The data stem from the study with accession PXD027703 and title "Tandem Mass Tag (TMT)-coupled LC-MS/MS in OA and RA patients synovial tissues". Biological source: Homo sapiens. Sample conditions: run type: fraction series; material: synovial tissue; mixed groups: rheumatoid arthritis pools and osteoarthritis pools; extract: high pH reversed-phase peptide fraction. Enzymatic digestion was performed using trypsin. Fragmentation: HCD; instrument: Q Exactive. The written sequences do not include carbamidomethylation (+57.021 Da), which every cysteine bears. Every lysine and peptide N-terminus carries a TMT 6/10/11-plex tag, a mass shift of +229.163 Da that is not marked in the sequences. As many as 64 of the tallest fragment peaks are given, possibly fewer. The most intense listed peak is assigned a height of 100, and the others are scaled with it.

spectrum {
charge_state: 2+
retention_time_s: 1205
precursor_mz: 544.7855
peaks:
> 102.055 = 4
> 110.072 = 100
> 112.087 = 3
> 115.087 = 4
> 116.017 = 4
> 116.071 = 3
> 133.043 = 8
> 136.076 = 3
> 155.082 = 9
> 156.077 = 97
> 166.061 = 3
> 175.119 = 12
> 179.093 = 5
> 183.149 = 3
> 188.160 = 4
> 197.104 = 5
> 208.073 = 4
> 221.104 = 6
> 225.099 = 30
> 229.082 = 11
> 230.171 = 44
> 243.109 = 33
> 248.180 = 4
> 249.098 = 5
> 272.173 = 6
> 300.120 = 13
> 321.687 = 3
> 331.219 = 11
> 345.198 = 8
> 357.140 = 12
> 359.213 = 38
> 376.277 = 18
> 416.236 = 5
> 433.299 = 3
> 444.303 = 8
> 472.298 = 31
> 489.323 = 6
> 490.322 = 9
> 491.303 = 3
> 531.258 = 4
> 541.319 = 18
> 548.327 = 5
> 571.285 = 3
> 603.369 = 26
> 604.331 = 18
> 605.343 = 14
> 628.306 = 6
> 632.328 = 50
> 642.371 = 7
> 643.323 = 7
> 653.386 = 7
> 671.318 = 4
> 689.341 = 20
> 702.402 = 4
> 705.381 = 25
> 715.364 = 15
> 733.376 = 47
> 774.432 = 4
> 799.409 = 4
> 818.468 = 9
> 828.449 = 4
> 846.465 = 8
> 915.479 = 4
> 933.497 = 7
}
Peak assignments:
ion	m/z
imm E	102.055
imm H	110.072
imm C(cam)	133.043
y1	156.077
y2-18	225.099
intact tag	230.171
y2	243.109
a1	331.219
b1	359.213
a2	444.303
b2	472.298
a3	604.331
b3	632.328
a4	705.381
b4-18	715.364
b4	733.376
a5	818.468
b5-18	828.449
b5	846.465
b6-18	915.479
b6	933.497
Candidates, best first:
1. ELCTISH [near certain, 98%]
Formula: C43[13C]4H78N11[15N]O15S | Error: +2.7 ppm | Share of listed intensity explained: 66% | Bonds covered: 6 of 6 | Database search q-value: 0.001 | Stretches of unproven order: none